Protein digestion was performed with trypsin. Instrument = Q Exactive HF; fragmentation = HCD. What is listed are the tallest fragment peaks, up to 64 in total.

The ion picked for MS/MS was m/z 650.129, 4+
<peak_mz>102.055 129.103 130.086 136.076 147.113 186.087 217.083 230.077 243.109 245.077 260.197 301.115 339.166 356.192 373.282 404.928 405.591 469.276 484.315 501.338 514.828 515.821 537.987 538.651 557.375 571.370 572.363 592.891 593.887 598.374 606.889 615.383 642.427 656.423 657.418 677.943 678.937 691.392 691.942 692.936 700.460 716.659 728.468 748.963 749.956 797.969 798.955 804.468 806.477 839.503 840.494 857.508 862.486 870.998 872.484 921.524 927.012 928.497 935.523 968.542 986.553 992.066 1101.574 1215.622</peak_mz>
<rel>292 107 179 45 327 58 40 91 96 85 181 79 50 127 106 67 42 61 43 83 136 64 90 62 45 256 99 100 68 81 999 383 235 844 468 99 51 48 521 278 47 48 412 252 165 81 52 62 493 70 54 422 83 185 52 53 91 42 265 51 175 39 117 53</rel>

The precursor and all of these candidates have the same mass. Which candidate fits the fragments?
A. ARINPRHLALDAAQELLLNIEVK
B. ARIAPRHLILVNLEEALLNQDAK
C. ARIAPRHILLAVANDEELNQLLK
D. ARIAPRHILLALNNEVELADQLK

C
A count of matched b and y ions gives 1 for A, 4 for B, 22 for C and 6 for D.

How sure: very strong
Peaks accounted for: 147.113 is y1 +K | 260.197 is y2 +L | 373.282 is y3 +L | 501.338 is y4 +Q | 615.383 is y5 +N | 728.468 is y6 +L | 857.508 is y7 +E | 986.553 is y8 +E | 1101.574 is y9 +D | 1215.622 is y10 +N | 514.828 is b9²⁺ | 571.370 is b10²⁺ +L | 606.889 is b11²⁺ +A | 404.928 is b11³⁺ | 656.423 is b12²⁺ +V | 691.942 is b13²⁺ +A | 748.963 is b14²⁺ +N | 806.477 is b15²⁺ +D | 537.987 is b15³⁺ | 870.998 is b16²⁺ +E | 935.523 is b17²⁺ +E | 992.066 is b18²⁺ +L | 129.103 is y1-H2O | 130.086 is y1-NH3 | 484.315 is y4-NH3 | 839.503 is y7-H2O | 968.542 is y8-H2O | 598.374 is b11-NH3²⁺ | 797.969 is b15-NH3²⁺ | 862.486 is b16-NH3²⁺ | 927.012 is b17-NH3²⁺ | 186.087 is internal AN | 217.083 is internal DE-CO | 230.077 is internal ND | 243.109 is internal NQ | 245.077 is internal DE | 301.115 is internal AND | 356.192 is internal LNQ | 469.276 is internal LNQL | 102.055 is imm E